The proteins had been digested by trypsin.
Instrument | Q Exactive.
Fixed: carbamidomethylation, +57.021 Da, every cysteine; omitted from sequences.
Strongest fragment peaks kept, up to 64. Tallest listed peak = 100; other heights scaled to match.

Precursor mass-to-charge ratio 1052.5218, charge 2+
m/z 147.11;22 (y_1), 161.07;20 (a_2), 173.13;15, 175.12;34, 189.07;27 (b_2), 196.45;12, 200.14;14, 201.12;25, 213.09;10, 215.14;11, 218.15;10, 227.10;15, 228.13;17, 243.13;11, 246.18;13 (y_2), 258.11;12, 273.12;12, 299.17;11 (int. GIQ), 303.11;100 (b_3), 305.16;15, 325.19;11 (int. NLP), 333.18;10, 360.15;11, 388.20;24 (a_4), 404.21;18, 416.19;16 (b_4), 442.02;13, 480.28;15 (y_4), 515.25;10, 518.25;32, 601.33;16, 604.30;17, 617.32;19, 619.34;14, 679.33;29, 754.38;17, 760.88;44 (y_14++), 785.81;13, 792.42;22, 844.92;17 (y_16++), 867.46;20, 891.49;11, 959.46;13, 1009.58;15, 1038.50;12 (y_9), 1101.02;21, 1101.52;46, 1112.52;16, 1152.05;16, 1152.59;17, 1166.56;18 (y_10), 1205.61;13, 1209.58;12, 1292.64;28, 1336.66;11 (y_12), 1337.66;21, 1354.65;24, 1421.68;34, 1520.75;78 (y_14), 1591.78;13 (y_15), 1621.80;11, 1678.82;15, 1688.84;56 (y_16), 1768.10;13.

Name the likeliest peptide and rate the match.
GMNLPAPSGIQTNDLDAYVK - firm, 99%

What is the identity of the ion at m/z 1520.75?
At m/z 1520.75: y_14, corresponding to the last 14 residues (PSGIQTNDLDAYVK), charge 1+.

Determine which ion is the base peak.
The peak at m/z 303.11 is assigned to b_3, which represents the first 3 residues (GMN), charge 1+.

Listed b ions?
b2, b3 and b4.